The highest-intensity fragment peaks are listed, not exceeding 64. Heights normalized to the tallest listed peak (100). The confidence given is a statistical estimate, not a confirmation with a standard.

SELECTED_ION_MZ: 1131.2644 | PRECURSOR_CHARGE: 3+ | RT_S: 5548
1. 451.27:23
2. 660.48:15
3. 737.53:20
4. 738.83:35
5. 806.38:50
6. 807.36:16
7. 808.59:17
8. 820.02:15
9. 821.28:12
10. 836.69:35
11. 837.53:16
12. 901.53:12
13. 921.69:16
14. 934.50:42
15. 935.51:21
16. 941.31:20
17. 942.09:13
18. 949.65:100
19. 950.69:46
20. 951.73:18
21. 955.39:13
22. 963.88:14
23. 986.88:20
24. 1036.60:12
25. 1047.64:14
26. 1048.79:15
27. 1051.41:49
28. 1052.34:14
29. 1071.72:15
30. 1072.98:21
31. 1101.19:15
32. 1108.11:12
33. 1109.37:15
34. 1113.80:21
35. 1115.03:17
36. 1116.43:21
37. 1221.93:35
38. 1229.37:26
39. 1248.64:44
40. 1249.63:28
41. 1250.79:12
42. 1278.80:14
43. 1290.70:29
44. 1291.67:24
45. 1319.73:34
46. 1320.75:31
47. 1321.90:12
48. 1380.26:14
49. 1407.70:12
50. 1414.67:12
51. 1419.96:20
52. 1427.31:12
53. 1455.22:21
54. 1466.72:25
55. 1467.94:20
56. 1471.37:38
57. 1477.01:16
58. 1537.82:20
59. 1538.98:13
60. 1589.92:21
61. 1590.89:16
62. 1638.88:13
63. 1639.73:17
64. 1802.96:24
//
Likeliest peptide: ASLRIPVVLPEDEGIYTAFASNIKGNAIC(+57.02)SGK isolated at M+1, probability 60%; or ASLRIPVVLPEDEGIYTAFASN(+0.98)IKGNAIC(+57.02)SGK, probability 20%
Organism: Mus musculus
Neutral mass: 3390.771 Da (M+1 peak)
Peaks accounted for under the best match: y4 at 451.27 | y8 at 806.38 | y9 at 934.50 | y10 at 1047.64 | y12 at 1248.64 | y13 at 1319.73 | y13²⁺ at 660.48 | y14 at 1466.72 | y15 at 1537.82 | y16 at 1638.88 | y16²⁺ at 820.02 | y17²⁺ at 901.53 | y19²⁺ at 986.88 | y20²⁺ at 1051.41 | y23²⁺ at 1221.93 | b7 at 737.53 | b8 at 836.69 | b9 at 949.65 | b12 at 1290.70 | b13 at 1419.96 | b14²⁺ at 738.83 | b15 at 1589.92 | b19²⁺ at 1036.60 | b23²⁺ at 1229.37 | b27²⁺ at 1414.67 | a8 at 808.59 | a9 at 921.69 | y8 iso1 at 807.36 | b8 iso1 at 837.53 | y9 iso1 at 935.51 | b9 iso1 at 950.69 | y12 iso1 at 1249.63 | b12 iso1 at 1291.67 | y13 iso1 at 1320.75 | y15 iso1 at 1538.98 | b15 iso1 at 1590.89 | y16 iso1 at 1639.73

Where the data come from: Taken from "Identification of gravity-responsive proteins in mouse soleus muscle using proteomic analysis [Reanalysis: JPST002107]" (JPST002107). In terms of species, the sample is from Mus musculus. For digestion, trypsin was used. Spectra were recorded on LTQ Orbitrap Elite using CID fragmentation. Fragment m/z values are accurate only to about 0.5.